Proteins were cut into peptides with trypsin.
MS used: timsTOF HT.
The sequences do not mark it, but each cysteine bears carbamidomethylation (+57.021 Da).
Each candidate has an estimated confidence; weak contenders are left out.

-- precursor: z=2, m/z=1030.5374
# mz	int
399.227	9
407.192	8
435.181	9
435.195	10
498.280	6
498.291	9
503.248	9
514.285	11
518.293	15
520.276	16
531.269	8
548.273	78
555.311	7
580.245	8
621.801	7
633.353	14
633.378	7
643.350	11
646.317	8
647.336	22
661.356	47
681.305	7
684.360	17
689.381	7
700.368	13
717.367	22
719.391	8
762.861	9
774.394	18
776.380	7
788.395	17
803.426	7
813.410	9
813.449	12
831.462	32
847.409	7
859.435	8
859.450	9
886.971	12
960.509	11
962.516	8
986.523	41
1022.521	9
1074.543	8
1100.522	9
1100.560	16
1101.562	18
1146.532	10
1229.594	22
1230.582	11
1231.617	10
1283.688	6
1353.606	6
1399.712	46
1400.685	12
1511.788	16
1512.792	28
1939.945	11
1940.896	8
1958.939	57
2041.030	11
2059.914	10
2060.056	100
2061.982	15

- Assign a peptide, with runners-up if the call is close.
  TDAFLLGLENPIEETLER (confidence 99%)

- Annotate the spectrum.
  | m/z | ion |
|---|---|
| 407.192 | a4 |
| 435.181 | b4 |
| 518.293 | y4 |
| 520.276 | a5 |
| 548.273 | b5 |
| 643.350 | b6-H2O |
| 647.336 | y5 |
| 661.356 | b6 |
| 700.368 | y12++ |
| 776.380 | y6 |
| 813.449 | y14++ |
| 831.462 | b8 |
| 886.971 | y15++ |
| 960.509 | b9 |
| 986.523 | y8 |
| 1074.543 | b10 |
| 1100.560 | y9 |
| 1101.562 | y9 isotope |
| 1229.594 | y10 |
| 1399.712 | y12 |
| 1512.792 | y13 |
| 2060.056 | prec |

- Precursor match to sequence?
  Calculated m/z 1030.5310 implies an error of +6.3 ppm.

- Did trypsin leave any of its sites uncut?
  Zero.